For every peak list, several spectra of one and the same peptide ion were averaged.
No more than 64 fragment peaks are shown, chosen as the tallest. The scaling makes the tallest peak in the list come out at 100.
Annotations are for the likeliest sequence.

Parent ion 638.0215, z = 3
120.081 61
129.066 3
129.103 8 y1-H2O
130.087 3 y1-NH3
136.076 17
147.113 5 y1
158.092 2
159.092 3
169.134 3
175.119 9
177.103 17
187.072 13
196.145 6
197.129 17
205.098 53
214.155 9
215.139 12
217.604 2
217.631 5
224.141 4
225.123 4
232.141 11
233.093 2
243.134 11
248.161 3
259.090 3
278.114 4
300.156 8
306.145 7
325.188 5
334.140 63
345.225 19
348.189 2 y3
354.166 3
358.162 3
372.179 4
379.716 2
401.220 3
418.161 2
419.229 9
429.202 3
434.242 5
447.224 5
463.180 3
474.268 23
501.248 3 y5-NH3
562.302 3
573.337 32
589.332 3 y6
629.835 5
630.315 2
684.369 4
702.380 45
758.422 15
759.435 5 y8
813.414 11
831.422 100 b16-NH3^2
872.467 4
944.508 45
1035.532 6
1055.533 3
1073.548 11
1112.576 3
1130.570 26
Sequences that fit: {"KINDIEVNNLGIAGINSK": "60%", "anything else": "40%"}

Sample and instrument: In terms of species, the sample is from Escherichia coli. The technique used to fragment the peptides was HCD.